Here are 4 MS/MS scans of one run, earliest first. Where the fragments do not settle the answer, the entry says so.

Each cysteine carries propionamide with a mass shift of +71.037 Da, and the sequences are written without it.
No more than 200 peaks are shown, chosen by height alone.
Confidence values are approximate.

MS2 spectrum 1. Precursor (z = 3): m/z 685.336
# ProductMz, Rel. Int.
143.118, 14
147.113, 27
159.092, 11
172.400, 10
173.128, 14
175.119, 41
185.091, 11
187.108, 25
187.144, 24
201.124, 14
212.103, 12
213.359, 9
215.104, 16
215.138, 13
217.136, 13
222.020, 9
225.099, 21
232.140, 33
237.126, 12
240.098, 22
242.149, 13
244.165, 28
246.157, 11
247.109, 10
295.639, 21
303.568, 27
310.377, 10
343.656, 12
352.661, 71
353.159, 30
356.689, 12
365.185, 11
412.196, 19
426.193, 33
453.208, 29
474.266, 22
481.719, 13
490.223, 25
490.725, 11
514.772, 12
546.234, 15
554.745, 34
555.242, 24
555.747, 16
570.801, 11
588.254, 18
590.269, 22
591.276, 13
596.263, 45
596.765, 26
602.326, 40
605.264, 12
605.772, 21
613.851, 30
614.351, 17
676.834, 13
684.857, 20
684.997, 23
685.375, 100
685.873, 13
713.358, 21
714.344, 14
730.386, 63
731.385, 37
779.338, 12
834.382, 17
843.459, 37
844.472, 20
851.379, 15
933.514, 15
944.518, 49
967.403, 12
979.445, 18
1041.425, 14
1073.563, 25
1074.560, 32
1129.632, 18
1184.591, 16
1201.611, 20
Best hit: HSEVHNFQETIQQLEGR isolated at M+2
Probability: 99%
PTMs: none
Protein match: TNF receptor-associated factor 6 (TRAF6, Q3ZCC3)
Labelled peaks: 175.12 y1, 187.14 internal TI-CO, 215.14 internal TI, 225.10 b2, 232.14 y2, 242.15 internal IQ, 295.64 b5^2, 343.66 b6-H2O^2, 352.66 b6^2, 353.16 b6^2 M+1, 356.69 y6-H2O^2, 426.19 b7^2, 453.21 b4, 474.27 y4, 490.22 b8^2, 490.73 b8^2 M+1, 546.23 b9-NH3^2, 554.75 b9^2, 555.24 b9^2 M+1, 555.75 b9^2 M+2, 590.27 b5, 591.28 b5 M+1, 596.26 b10-H2O^2, 596.77 b10-H2O^2 M+1, 602.33 y5, 605.26 b10^2, 713.36 y6-NH3, 730.39 y6, 731.39 y6 M+1, 843.46 y7, 851.38 b7, 944.52 y8, 979.45 b8, 1073.56 y9, 1074.56 y9 M+1, 1184.59 y10-NH3, 1201.61 y10

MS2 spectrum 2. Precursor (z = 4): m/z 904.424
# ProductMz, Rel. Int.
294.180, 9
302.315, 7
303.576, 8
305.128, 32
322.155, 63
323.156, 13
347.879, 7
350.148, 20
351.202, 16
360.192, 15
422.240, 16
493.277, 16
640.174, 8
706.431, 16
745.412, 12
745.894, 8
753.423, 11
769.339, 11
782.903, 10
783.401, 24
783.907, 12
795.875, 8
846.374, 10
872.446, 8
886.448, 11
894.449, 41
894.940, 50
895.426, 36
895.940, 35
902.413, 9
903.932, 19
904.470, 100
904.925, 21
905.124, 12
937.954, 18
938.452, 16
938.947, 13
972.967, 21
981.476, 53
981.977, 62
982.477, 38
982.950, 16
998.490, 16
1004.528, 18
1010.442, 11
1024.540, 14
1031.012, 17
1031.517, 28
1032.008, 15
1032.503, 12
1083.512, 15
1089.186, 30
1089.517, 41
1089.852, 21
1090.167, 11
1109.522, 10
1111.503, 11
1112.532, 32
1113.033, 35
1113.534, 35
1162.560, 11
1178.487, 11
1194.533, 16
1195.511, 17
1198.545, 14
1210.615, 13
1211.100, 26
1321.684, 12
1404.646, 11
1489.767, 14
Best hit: WYN(deam)GTNNKDTPVYVSSPTWENHNGVFIAAGFK
Probability: 65%
Next best: WYNGTN(deam)NKDTPVYVSSPTWENHNGVFIAAGFK [10%]; WYNGTNN(deam)KDTPVYVSSPTWENHNGVFIAAGFK [10%]
Protein match: Aspartate aminotransferase, cytoplasmic (GOT1, P33097)
Labelled peaks, taking the likeliest candidate: 294.18 y2, 322.16 a2, 323.16 a2 M+1, 350.15 b2, 351.20 y3, 360.19 internal PVY, 422.24 y4, 493.28 y5, 753.42 y7, 769.34 b13-NH3^2, 894.45 y16^2, 937.95 y17^2, 938.45 y17^2 M+1, 938.95 y17^2 M+2, 972.97 y18-NH3^2, 981.48 y18^2, 981.98 y18^2 M+1, 982.48 y18^2 M+2, 1031.01 y19^2, 1031.52 y19^2 M+1, 1089.19 y30^3, 1089.52 y30^3 M+1, 1089.85 y30^3 M+2, 1112.53 y20^2, 1113.03 y20^2 M+1, 1113.53 y20^2 M+2, 1178.49 b10-NH3, 1195.51 b10, 1210.62 y22^2

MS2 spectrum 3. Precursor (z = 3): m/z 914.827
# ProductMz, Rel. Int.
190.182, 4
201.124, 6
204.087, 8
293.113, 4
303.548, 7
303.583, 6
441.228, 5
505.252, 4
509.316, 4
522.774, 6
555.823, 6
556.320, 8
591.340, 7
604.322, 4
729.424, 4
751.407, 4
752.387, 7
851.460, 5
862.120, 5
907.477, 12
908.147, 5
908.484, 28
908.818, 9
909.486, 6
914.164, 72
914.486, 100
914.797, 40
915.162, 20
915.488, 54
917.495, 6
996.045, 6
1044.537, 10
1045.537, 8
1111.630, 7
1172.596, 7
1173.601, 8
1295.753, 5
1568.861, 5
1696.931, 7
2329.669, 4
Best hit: RPVGVPLVYEALSWQHGVFVGAAMR isolated at M+3
Probability: 90%
PTMs: none
Protein match: Phosphoenolpyruvate carboxykinase, cytosolic [GTP] (PCK1, Q8HYZ4)
Labelled peaks: 201.12 internal LS, 293.11 internal YE, 505.25 y5, 509.32 b5, 522.77 y10^2, 555.82 b10^2, 556.32 b10^2 M+1, 591.34 b11^2, 604.32 y6, 907.48 y9, 908.15 parent-NH3^3, 908.48 b16-NH3^2, 1044.54 y10, 1045.54 y10 M+1, 1172.60 y11, 1173.60 b22-NH3^2

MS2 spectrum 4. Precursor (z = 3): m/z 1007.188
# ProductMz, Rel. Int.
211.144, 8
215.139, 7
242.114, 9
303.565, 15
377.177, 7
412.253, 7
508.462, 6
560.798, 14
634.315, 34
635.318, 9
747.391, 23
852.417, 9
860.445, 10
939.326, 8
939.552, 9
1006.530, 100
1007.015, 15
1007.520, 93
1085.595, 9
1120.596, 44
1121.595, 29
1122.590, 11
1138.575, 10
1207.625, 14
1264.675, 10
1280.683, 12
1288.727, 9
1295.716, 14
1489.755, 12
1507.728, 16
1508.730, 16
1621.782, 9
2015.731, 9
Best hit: STAEAFQIVLSHLLGDAGSPYLIGSISDR isolated at M+2
Probability: 65%
Next best: STAEAFQ(deam)IVLSHLLGDAGSPYLIGSISDR isolated at M+1 [25%]
Protein match: Protein spinster homolog 1 (SPNS1, Q08DX7)
Labelled peaks, taking the likeliest candidate: 242.11 b3-H2O, 377.18 y3, 560.80 y10^2, 634.32 y6, 635.32 y6 M+1, 747.39 y7, 1085.60 y21^2, 1120.60 y10, 1121.60 y10 M+1, 1122.59 y10 M+2, 1207.63 y11, 1264.68 y12, 1489.76 y15-H2O, 1507.73 y15, 1508.73 y15 M+1

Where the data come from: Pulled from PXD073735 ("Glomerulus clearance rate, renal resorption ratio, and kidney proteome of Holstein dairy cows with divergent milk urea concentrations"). The material is from Bos taurus. Sample details: strain: German Holstein; material: kidney cortex and medulla; medium: total mixed ration, 15% crude protein. Digestion enzyme: trypsin. Instrument | Q Exactive HF.